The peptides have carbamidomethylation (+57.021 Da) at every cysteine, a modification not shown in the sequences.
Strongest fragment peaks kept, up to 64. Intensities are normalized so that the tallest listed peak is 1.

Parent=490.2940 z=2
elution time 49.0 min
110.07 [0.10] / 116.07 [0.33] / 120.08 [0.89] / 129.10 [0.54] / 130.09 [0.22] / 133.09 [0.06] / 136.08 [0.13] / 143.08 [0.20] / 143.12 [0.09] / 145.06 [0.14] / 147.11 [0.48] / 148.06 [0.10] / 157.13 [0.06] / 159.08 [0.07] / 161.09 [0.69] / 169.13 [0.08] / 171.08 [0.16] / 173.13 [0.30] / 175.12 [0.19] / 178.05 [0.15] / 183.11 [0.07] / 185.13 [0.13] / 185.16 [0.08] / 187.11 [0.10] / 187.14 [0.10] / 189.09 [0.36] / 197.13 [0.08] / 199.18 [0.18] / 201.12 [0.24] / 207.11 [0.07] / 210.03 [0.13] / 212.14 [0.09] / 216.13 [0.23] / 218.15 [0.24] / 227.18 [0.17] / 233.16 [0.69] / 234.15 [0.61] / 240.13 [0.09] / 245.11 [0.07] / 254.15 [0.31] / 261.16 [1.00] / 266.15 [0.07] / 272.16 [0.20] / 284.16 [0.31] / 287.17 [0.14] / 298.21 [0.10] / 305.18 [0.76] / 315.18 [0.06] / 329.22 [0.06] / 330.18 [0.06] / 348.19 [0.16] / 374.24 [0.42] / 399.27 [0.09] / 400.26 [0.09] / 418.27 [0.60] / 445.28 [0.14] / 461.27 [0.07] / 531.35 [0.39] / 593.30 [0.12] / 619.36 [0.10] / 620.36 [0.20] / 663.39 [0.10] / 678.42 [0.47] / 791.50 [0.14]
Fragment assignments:
y1	147.11
y2	234.15
y3	305.18
y4	418.27
y5	531.35
y6	678.42
y7	791.50
b2	189.09
y1-H2O	129.10
y1-NH3	130.09
y2-H2O	216.13
y3-H2O	287.17
y4-H2O	400.26
y4-NH3 2+	201.12
b2-H2O	171.08
b3-H2O	284.16
a2	161.09
internal-IA-CO	157.13
internal-AS	159.08
internal-IA	185.13
internal-II-CO	199.18
internal-II	227.18
internal-LF-CO	233.16
internal-IAS-H2O	254.15
internal-LF	261.16
internal-IAS	272.16
internal-IIA	298.21
internal-SLF-H2O	330.18
internal-SLF	348.19
internal-LFI	374.24
internal-FIIA	445.28
internal-SLFI	461.27
Imm-F	120.08
Shortlist:
1. TSLFIIASK 0.99
Monoisotopic mass: 978.5750 Da; Error: -1.6 ppm; Cleavages seen: 7 of 8; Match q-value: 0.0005; Precursor neutral mass: 978.573 Da; Termini: one end was not made by the enzyme; Order not shown by the fragments: T1-S2

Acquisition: Species: Mus musculus. The enzyme used for digestion was trypsin. Instrument used: Q Exactive HF.